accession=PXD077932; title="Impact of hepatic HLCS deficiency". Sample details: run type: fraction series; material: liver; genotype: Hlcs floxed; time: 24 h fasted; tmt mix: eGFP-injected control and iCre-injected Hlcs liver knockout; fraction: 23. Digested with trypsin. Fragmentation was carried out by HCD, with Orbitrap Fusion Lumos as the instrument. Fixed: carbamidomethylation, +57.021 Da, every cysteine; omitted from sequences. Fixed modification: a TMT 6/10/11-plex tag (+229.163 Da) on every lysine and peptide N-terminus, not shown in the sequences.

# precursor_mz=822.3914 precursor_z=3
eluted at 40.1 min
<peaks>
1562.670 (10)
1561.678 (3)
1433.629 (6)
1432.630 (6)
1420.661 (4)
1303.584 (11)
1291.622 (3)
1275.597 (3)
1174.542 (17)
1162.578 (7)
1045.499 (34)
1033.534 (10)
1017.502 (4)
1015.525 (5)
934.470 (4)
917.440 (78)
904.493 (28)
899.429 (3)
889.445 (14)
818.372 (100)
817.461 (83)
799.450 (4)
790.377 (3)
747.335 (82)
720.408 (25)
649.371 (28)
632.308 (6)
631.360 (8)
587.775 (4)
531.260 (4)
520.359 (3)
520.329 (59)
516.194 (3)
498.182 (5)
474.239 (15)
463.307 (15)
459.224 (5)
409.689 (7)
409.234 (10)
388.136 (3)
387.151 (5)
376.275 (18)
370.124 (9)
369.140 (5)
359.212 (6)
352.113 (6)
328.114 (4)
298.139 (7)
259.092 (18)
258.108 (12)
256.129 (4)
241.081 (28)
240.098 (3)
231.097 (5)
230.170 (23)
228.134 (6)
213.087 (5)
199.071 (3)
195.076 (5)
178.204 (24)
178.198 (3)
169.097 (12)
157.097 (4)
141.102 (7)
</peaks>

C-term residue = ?
It is lysine (K).

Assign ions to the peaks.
{"y1": 376.275, "y2": 463.307, "y3": 520.329, "y4": 649.371, "y5": 720.408, "y6": 817.461, "y6²⁺": 409.234, "y7": 904.493, "y8": 1033.534, "y9": 1162.578, "y10": 1291.622, "y11": 1420.661, "b1": 359.212, "b2": 474.239, "b3": 531.260, "b4": 632.308, "b5": 747.335, "b6": 818.372, "b7": 917.440, "b8": 1045.499, "b9": 1174.542, "b10": 1303.584, "b11": 1432.630, "b12": 1561.678, "y4-H2O": 631.360, "y6-H2O": 799.450, "y8-H2O": 1015.525, "b7-H2O": 899.429, "a6": 790.377, "a7": 889.445, "a8": 1017.502, "a10": 1275.597, "int(PA-CO)": 141.102, "int(PA)": 169.097, "int(VQ)": 228.134, "int(EE-CO)": 231.097, "int(QE-H2O)": 240.098, "int(EE-H2O)": 241.081, "int(SPA)": 256.129, "int(QE)": 258.108, "int(EE)": 259.092, "int(PAE)": 298.139, "int(QEE-H2O)": 369.140, "int(EEE-H2O)": 370.124, "int(QEE)": 387.151, "int(EEE)": 388.136, "int(QEEE)": 516.194, "cleaved tag": 230.170, "b11+i": 1433.629}

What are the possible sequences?
EN(deam)GTDAVQEEEESPAEGSK
Confidence in the match: 99%

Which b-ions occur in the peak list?
b1, b2, b3, b4, b5, b6, b7, b8, b9, b10, b11 and b12.

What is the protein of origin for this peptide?
Hypoxia up-regulated protein 1 (Hyou1, Q9JKR6), residues 595 to 613.

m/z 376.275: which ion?
The peak at m/z 376.275 is the ion y1, which here means the last residue (K), charge 1+.

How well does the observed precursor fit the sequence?
The deviation from the calculated m/z of 822.3904 is +1.2 ppm.